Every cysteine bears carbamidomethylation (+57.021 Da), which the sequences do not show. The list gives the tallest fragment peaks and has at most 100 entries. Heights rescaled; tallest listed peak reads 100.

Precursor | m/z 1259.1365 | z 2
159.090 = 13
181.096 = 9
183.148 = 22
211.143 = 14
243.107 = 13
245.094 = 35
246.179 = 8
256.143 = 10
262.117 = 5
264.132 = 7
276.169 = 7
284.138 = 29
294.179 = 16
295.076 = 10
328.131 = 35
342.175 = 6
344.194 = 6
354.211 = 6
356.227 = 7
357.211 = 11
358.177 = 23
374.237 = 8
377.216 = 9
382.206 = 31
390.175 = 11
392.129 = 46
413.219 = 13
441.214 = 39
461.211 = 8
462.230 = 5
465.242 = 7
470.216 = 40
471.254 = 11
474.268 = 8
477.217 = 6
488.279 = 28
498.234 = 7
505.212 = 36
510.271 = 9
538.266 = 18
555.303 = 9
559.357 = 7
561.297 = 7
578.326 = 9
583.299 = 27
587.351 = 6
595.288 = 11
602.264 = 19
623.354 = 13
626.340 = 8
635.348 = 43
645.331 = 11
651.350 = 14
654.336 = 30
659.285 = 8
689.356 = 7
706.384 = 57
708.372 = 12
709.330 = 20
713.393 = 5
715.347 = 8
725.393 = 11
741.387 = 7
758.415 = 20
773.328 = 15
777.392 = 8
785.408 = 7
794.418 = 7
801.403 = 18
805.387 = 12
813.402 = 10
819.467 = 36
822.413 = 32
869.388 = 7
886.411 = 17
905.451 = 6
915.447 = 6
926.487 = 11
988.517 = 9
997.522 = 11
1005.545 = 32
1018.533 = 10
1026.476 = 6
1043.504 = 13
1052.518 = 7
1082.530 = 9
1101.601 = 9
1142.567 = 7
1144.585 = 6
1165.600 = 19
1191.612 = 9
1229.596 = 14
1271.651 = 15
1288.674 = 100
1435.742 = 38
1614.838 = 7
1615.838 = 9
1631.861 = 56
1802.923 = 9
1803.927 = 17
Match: LPM(ox)M(ox)PIGNPVFPWWLAFNQVK
Probability correct: 99%
Chemical formula: C122H177N27O27S2 | Protein match: Alpha/beta hydrolase fold protein (Fjoh_3105, A5FF96) | Location: 145-165 | Residues whose order the peaks leave open: L1-P2, G7-N8, P9-V10, V20-K21
Annotated peaks: 246.179 (y2); 374.237 (y3); 488.279 (y4); 635.348 (y5); 706.384 (y6); 819.467 (y7); 1005.545 (y8); 1191.612 (y9); 1288.674 (y10); 1435.742 (y11); 1631.861 (y13); 1802.923 (y15); 211.143 (b2); 358.177 (b3); 505.212 (b4); 602.264 (b5); 715.347 (b6); 886.411 (b8); 1082.530 (b10); 1229.596 (b11); 356.227 (y3-H2O); 357.211 (y3-NH3); 471.254 (y4-NH3); 689.356 (y6-NH3); 988.517 (y8-NH3); 1271.651 (y10-NH3); 1614.838 (y13-NH3); 294.179 (b3-CH4SO); 441.214 (b4-CH4SO); 538.266 (b5-CH4SO); 651.350 (b6-CH4SO); 708.372 (b7-CH4SO); 822.413 (b8-CH4SO); 869.388 (b8-NH3); 1018.533 (b10-CH4SO); 1165.600 (b11-CH4SO); 183.148 (a2); 477.217 (a4); 243.107 (internal NQ); 245.094 (internal PM(ox)); 256.143 (internal PW-CO); 262.117 (internal FN); 284.138 (internal PW); 295.076 (internal M(ox)M(ox)); 342.175 (internal NQV); 344.194 (internal PVF); 382.206 (internal PIGN); 390.175 (internal FNQ); 392.129 (internal PM(ox)M(ox)); 461.211 (internal AFNQ); 470.216 (internal PWW); 578.326 (internal PIGNPV); 583.299 (internal PWWL); 654.336 (internal PWWLA); 659.285 (internal PM(ox)M(ox)PIG); 801.403 (internal PWWLAF); 813.402 (internal PVFPWW); 159.090 (imm(W)); 1615.838 (y13-NH3 isotope); 1803.927 (y15 isotope)

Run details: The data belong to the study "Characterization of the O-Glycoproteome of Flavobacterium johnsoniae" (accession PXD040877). Material from Flavobacterium johnsoniae UW101 was analysed. Recorded for this sample: strain: UW101; material: soluble fraction; extract: SDS-PAGE gel bands, trypsin digest. Digest: trypsin. The instrument in this experiment was Orbitrap Fusion Lumos.